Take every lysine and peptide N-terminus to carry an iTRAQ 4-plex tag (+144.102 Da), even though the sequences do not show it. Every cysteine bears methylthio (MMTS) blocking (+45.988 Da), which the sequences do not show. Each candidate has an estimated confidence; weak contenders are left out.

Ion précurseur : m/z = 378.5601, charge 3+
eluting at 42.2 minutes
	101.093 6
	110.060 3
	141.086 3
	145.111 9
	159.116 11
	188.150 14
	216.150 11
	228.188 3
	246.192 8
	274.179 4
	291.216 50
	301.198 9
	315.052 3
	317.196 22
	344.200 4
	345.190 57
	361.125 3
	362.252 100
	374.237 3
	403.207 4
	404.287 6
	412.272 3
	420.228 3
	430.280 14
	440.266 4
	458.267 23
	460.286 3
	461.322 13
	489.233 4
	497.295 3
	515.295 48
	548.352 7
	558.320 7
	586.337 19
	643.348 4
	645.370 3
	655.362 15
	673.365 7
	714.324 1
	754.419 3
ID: AEIGASVAK
Assignment confidence: confident
Formula: C44[13C]6H88N12[15N]2O15
Precursor mass error: -9.8 ppm
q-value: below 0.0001
Organism: Acidithiobacillus ferrooxidans
Order taken from the database: I3-G4
Interpreted peaks: 362.252 -> y2, 345.190 -> b2, 291.216 -> y1, 515.295 -> b4, 317.196 -> a2, 586.337 -> b5, 188.150 -> a1, 430.280 -> a3, 461.322 -> y3, 216.150 -> b1, 301.198 -> y5-H2O++, 145.111 -> whole tag, 548.352 -> y4, 673.365 -> b6, 440.266 -> b3-H2O, 645.370 -> a6, 754.419 -> b7-H2O

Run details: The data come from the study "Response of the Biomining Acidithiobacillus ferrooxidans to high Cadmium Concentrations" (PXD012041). The sample was obtained from Acidithiobacillus ferrooxidans ATCC 53993. Protease for the digest: trypsin. Acquisition instrument: TripleTOF 5600.